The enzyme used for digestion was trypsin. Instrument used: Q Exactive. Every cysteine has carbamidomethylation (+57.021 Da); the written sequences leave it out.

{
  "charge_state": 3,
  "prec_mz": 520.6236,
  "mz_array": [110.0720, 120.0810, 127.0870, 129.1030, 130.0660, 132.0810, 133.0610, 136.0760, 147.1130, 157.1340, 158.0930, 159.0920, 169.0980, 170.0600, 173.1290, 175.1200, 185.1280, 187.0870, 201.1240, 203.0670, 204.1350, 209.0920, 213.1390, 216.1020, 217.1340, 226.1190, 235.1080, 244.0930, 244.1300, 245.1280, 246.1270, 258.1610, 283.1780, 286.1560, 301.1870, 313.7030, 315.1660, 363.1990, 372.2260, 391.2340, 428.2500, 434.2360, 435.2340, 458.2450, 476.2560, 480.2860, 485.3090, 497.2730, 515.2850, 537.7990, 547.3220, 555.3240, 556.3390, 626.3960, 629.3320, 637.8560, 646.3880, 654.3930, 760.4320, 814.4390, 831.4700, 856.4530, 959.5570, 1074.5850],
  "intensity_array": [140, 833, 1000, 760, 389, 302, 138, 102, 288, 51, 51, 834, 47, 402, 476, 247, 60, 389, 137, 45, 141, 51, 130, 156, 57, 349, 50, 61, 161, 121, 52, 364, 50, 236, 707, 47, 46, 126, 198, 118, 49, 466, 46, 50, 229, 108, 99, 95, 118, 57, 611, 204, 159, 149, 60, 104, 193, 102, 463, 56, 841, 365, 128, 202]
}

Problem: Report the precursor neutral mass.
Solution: From (m/z − 1.00728) × 3 we get 1558.849 Da.

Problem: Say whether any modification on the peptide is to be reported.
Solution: Negative.

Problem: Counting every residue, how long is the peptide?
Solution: The peptide is 14 residues long.

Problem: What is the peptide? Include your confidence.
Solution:
  VWSLDKANVLATSR	almost certain, 98%

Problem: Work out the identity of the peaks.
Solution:
  175.1200 y1
  363.1990 y3
  434.2360 y4
  547.3220 y5
  646.3880 y6
  760.4320 y7
  831.4700 y8
  959.5570 y9
  480.2860 y9++
  1074.5850 y10
  537.7990 y10++
  637.8560 y12++
  286.1560 b2
  158.0930 y1-NH3
  245.1280 y2-NH3
  814.4390 y8-NH3
  258.1610 a2
  315.1660 int DKA
  428.2500 int LDKA
  159.0920 imm(W)